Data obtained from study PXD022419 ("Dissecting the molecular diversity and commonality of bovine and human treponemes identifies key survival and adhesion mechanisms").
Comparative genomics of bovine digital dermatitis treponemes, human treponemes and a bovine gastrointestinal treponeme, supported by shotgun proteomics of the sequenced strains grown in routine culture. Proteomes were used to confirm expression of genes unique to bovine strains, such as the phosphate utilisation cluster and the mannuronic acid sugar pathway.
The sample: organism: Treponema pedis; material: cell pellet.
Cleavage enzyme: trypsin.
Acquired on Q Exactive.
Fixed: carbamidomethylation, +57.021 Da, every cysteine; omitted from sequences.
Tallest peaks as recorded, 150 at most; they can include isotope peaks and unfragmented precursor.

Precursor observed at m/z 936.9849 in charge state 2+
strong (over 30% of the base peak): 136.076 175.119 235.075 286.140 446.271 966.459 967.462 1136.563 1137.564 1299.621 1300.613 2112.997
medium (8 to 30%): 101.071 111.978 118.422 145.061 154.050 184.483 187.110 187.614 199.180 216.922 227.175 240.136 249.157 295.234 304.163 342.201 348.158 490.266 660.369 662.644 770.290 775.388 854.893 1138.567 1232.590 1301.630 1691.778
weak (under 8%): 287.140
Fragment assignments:
175.119	y1 +R
446.271	y4 +IAS
966.459	y9
1136.563	y11 +GL
1299.621	y12 +Y
227.175	b2 +II
199.180	a2
348.158	internal ISM(+15.99)
136.076	imm. Y
967.462	y9 M+1
1137.564	y11 M+1
1138.567	y11 M+2
Peptide candidates:
1. IISM(+15.99)LYGLGSNFDIASR: 0.90
Modifications: oxidation on M4; Elemental formula: C83H133N21O26S; Monoisotopic mass: 1871.9451 Da; Precursor mass error: +5.4 ppm; Explained intensity: 46%; Backbone bonds with an ion: 6 of 16; Order taken from the database: S3-L5, G7-L8, G9-D13, I14-S16